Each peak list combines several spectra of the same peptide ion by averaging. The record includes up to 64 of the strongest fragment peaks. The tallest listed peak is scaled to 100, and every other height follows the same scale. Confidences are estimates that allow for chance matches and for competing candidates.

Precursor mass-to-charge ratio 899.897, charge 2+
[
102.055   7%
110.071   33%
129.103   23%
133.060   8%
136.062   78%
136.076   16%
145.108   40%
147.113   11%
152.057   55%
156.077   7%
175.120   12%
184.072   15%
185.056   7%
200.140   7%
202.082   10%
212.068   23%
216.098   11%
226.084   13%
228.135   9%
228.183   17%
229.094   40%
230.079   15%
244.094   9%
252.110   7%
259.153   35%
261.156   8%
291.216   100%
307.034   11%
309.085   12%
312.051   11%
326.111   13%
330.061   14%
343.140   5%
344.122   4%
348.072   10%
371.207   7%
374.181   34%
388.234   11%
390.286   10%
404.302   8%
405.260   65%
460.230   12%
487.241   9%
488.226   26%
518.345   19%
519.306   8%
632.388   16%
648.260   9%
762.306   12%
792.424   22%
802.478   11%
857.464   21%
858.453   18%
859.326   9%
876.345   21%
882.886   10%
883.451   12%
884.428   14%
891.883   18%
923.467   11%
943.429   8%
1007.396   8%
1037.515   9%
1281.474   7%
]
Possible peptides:
1. [iTRAQ4plex]-NDNC[Carbamidomethyl]NNMC[Carbamidomethyl]NINK[iTRAQ4plex] [secure, 99%]
PTMs: an iTRAQ 4-plex tag on the N-terminus, carbamidomethylation on C4, carbamidomethylation on C8 and an iTRAQ 4-plex tag on K12; Calculated monoisotopic mass: 1797.7800 Da; Matched intensity: 41%
Fragment matches: tag ion = 145.108, b1 = 259.153, y1 = 291.216, b2 = 374.181, y2-NH3 = 388.234, y2 = 405.260, a3 = 460.230, b3 = 488.226, y3 = 518.345, y4 = 632.388, b4 = 648.260, b5 = 762.306, y5 = 792.424, b6-NH3 = 859.326, b6 = 876.345, y6 = 923.467, b7 = 1007.396, y7 = 1037.515, b9 = 1281.474

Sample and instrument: The sample was prepared from Plasmodium falciparum. Fragmented by HCD.